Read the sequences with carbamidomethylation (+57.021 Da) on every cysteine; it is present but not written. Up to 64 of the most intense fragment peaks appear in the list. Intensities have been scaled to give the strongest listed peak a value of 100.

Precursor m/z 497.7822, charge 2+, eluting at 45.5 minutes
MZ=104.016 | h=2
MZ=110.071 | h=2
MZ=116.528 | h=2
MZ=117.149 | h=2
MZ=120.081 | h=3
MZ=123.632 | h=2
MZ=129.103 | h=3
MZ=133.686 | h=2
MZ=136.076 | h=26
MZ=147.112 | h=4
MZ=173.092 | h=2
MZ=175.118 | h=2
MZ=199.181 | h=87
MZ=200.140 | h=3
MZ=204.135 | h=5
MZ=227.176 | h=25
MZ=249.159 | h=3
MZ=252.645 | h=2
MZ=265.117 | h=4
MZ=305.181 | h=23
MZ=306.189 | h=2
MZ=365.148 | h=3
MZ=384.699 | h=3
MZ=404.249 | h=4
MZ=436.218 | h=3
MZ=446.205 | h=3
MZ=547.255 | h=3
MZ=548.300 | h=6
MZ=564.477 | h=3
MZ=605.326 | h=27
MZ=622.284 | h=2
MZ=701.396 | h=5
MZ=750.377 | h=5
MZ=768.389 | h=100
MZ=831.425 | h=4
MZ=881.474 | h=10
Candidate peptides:
- IIYGGSVTGK 99%
Modified residues: none | Molecular formula: C45H75N11O14 | Theoretical neutral mass: 993.5495 Da | Intensity explained: 85% | Bonds covered: 8 of 9 | Precursor neutral mass: 993.550 Da
Marked peaks: 129.103 y1-18 | 136.076 immonium Y | 147.112 y1 | 199.181 a2 | 204.135 y2 | 227.176 b2 | 305.181 y3 | 365.148 internal-YGGS | 384.699 y8^2 | 404.249 y4 | 548.300 y6 | 605.326 y7 | 750.377 y8-18 | 768.389 y8 | 881.474 y9

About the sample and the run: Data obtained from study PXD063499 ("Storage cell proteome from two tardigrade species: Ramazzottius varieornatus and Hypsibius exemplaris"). The study's record names Ramazzottius varieornatus and Hypsibius exemplaris. Conditions of this sample: material: storage cells; treatment: starved 48 h. The digestion used trypsin. Data were collected with HCD fragmentation on Orbitrap Exploris 480.